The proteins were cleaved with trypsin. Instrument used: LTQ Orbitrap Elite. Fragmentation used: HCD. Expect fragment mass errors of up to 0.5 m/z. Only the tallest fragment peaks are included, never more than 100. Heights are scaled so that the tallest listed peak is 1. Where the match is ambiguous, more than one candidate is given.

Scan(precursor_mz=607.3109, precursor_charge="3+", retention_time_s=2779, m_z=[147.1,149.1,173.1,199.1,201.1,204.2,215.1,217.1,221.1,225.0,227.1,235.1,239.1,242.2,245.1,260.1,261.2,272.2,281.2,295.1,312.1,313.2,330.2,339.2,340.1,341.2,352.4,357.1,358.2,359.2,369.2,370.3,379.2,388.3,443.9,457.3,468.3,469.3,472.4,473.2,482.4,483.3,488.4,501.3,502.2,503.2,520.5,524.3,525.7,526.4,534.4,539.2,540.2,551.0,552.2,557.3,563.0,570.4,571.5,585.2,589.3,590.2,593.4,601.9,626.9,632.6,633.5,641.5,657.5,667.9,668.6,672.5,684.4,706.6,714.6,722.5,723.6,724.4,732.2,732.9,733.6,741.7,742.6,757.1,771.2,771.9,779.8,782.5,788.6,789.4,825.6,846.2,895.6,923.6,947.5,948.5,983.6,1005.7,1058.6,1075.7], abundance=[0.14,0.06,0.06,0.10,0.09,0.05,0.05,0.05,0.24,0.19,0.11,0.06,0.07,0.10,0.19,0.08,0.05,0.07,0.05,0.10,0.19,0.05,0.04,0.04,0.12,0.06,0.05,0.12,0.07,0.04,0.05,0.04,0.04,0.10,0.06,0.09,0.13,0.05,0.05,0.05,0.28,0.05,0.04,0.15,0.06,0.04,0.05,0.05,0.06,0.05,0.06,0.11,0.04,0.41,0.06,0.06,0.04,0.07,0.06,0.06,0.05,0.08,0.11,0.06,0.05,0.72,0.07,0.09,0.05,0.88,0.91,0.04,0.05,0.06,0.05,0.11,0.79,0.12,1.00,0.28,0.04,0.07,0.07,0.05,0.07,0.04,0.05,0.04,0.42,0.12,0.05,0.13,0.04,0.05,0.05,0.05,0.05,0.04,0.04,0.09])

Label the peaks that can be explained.
y1 +K 147.1; y2 +L 260.1; y3 +Q 388.3; y7++ 443.9; y8++ +D 501.3; y9++ +V 551.0; y10++ +Y 632.6; y11++ +A 667.9; y12++ +Q 732.2; y13++ +I 788.6; y14++ +D 846.2; b2 +ED 245.1; b5 +IQA 557.3; y2-H2O 242.2; b2-H2O 227.1; b3-H2O 340.1; b5-H2O 539.2; b10-H2O++ 593.4; a2 217.1; a3 330.2

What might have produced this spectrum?
EDIQAYVDRINDQLK (99%)